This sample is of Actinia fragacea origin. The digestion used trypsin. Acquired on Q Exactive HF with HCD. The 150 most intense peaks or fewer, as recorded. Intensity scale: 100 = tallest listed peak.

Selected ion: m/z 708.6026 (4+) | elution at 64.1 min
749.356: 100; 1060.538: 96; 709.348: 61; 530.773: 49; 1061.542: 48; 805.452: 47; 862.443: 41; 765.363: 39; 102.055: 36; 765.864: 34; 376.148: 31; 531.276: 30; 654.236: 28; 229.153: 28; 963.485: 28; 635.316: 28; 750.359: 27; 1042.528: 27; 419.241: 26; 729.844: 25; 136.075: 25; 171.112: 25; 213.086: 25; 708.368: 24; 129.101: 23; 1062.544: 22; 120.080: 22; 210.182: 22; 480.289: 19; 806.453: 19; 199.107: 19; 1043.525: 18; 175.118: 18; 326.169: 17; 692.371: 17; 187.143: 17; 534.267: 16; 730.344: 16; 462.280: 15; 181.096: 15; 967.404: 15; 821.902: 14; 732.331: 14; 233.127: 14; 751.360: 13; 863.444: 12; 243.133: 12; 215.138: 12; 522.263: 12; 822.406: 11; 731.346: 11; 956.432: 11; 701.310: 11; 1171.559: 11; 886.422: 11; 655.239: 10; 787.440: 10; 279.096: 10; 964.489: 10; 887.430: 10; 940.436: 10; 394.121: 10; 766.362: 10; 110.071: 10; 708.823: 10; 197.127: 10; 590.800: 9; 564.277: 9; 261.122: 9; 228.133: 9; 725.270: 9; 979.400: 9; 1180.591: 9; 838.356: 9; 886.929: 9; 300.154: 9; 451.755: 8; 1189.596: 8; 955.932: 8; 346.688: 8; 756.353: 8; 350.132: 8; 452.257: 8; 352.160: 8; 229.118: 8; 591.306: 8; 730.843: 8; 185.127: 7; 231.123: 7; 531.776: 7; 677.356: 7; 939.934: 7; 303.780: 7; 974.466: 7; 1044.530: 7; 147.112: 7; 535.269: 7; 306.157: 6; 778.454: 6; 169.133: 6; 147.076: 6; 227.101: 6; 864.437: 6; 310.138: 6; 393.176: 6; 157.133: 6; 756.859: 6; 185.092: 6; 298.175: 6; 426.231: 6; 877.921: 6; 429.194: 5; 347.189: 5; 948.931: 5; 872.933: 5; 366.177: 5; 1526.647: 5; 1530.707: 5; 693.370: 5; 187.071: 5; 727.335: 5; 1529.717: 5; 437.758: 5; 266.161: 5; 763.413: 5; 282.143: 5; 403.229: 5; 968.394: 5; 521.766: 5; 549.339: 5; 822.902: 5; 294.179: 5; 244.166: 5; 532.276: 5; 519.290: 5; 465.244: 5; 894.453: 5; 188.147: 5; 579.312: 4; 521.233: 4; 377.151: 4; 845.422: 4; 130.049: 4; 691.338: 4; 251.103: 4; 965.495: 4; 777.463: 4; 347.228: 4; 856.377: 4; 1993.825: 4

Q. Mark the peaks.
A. Imm-E at 102.055; Imm-H at 110.071; Imm-Y at 136.075; internal AL-CO at 157.133; internal PT-CO at 171.112; y1 at 175.118; internal PT-H2O at 181.096; internal PD-CO at 185.092; internal AL at 185.127; internal DA at 187.071; internal TL-CO at 187.143; internal TL-CO iso1 at 188.147; internal TL-H2O at 197.127; internal PT at 199.107; internal PD at 213.086; internal TL at 215.138; internal EP at 227.101; internal IN at 228.133; internal DL at 229.118; internal PY-CO at 233.127; internal LE at 243.133; internal YD-CO at 251.103; internal PY at 261.122; b2 at 266.161; internal YD at 279.096; internal DAL at 300.154; y2 at 306.157; internal LPD at 326.169; b6²⁺ at 346.688; b6²⁺ iso1 at 347.189; internal YDA at 350.132; y6-H2O²⁺ at 366.177; internal PYD at 376.148; internal PYD iso1 at 377.151; internal DYD at 394.121; b7²⁺ at 403.229; y3 at 419.241; internal PTIN at 426.231; internal DALE at 429.194; b8²⁺ at 451.755; b8²⁺ iso1 at 452.257; b4-H2O at 462.280; b4 at 480.289; y9-H2O²⁺ at 521.766; y9-NH3²⁺ at 522.263; y9²⁺ at 530.773; y9²⁺ iso1 at 531.276; y9²⁺ iso2 at 531.776; y9²⁺ iso3 at 532.276; y4 at 534.267; y4 iso1 at 535.269; b10²⁺ at 590.800; b10²⁺ iso1 at 591.306; y5 at 635.316; internal PYDYD at 654.236; internal PYDYD iso1 at 655.239; b6 at 692.371; b6 iso1 at 693.370; internal PDLPYD at 701.310; internal PYDYDA at 725.270; b12²⁺ at 729.844; b12²⁺ iso1 at 730.344; b12²⁺ iso2 at 730.843; b12²⁺ iso3 at 731.346; y6-NH3 at 732.331; y6 at 749.356; y6 iso1 at 750.359; y6 iso2 at 751.360; b13-H2O²⁺ at 756.353; b13-H2O²⁺ iso1 at 756.859; b13²⁺ at 765.363; b13²⁺ iso1 at 765.864; b13²⁺ iso2 at 766.362; b7-H2O at 787.440; b7 at 805.452; b7 iso1 at 806.453; b14²⁺ at 821.902; b14²⁺ iso1 at 822.406; b14²⁺ iso2 at 822.902; y7 at 862.443; y7 iso1 at 863.444; b15²⁺ at 886.422; b15²⁺ iso1 at 886.929; b15²⁺ iso2 at 887.430; y16-H2O²⁺ at 956.432; y8 at 963.485; y8 iso1 at 964.489; y8 iso2 at 965.495; y9-H2O at 1042.528; y9-H2O iso1 at 1043.525; y9-H2O iso2 at 1044.530; y9 at 1060.538; y9 iso1 at 1061.542; y9 iso2 at 1062.544; b10 at 1180.591; b13 at 1529.717

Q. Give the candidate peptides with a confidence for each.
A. KHTLPDLPYDYDALEPTINTDIMR
Assignment confidence: 0.99

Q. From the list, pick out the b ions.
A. b2, b4, b6, b7, b8, b10, b12, b13, b14 and b15.

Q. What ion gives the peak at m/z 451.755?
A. m/z: 451.755 | Ion: b8²⁺ | Description: the first 8 residues (KHTLPDLP), charge 2+